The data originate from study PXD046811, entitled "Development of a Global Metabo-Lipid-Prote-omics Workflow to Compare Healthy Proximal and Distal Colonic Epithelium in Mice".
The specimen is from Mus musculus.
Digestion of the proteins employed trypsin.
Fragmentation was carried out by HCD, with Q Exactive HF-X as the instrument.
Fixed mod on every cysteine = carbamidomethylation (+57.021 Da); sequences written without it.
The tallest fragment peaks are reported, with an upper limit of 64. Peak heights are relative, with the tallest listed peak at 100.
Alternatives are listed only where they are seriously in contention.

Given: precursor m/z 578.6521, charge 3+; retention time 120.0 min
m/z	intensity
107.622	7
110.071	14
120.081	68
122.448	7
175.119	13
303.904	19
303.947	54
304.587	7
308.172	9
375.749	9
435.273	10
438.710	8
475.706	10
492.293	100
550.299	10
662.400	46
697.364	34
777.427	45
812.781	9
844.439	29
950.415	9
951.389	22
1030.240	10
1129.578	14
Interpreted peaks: y4 at 492.293, immonium F at 120.081, y6 at 662.400, y7 at 777.427, b6 at 697.364, b7 at 844.439, immonium H at 110.071, b10 at 1129.578, y1 at 175.119, y3 at 435.273, b5 at 550.299, b3 at 308.172
First choice: VAHLEFFLDGLGFLR (very high, 99%)
Molecular formula: C84H124N20O20; Monoisotopic mass: 1732.9301 Da; Share of listed intensity explained: 70%; Bond coverage: 10 of 14; Protein: Beta-1,4 N-acetylgalactosaminyltransferase 1 (B4galnt1, Q09200); Protein positions: 458-472